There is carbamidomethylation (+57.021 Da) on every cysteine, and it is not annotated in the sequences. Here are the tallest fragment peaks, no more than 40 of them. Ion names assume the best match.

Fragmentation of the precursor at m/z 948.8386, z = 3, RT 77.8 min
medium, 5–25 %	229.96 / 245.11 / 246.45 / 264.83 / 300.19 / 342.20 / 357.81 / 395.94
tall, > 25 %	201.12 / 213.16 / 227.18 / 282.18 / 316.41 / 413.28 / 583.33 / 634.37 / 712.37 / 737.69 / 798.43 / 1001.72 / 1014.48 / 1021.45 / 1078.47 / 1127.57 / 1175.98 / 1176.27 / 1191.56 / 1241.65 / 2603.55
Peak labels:
  1078.47 y10
  1191.56 y11
  282.18 b3-H2O
  1021.45 y9
  201.12 b2
  413.28 b4
  300.19 b3
  342.20 int(N(+0.98)LL)
Potential peptides:
* ISVINN(+0.98)LLDKVDTLIIGGGM(+15.99)AYTFMK at M+1 | 30%
* ISVIN(+0.98)NLLDKVDTLIIGGGM(+15.99)AYTFMK at M+1 | 25%
Neutral mass: 2843.494 Da (M+1 peak)

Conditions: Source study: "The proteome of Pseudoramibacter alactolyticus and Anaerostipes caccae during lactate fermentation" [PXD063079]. The study covers Anaerostipes caccae and Pseudoramibacter alactolyticus. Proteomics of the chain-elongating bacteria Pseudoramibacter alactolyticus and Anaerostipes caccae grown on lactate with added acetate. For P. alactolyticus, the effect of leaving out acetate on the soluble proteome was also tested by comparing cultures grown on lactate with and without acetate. Sample details: material: cells; time: mid-exponential phase. Enzymatic digestion was performed using trypsin. For these measurements the instrument was Q Exactive and fragmentation was done by HCD.